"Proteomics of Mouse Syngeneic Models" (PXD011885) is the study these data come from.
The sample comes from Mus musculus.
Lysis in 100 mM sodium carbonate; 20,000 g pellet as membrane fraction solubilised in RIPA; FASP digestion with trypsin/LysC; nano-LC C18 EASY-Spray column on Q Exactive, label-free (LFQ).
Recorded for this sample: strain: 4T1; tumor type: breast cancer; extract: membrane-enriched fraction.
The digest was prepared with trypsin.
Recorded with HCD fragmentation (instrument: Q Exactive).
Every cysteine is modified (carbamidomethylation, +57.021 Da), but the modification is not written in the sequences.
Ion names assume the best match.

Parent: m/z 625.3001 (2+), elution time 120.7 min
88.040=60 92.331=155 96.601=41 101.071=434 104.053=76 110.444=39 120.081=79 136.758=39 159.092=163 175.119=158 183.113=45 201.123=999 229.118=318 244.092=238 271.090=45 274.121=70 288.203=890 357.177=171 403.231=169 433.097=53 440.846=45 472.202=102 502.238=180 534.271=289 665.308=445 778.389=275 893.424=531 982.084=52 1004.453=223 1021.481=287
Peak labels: 175.119: y1 | 288.203: y2 | 403.231: y3 | 534.271: y4 | 665.308: y5 | 778.389: y6 | 893.424: y7 | 1021.481: y8 | 229.118: b2 | 357.177: b3 | 472.202: b4 | 1004.453: y8-NH3 | 502.238: y8-H2O 2+ | 88.040: a1 | 201.123: a2 | 244.092: internal QD | 101.071: imm. Q | 104.053: imm. M
Interpretation: DLQDLMMDLR (prob. 0.99)
PTMs: none; Chemical formula: C51H88N14O18S2; Precursor error: +1.1 ppm; Matched intensity: 88%; From protein: Mitochondrial potassium channel (Ccdc51, Q3URS9); Protein positions: 258-267; Organism: Mus musculus; Observed mass: 1248.586 Da; Stretches of unproven order: D1-L2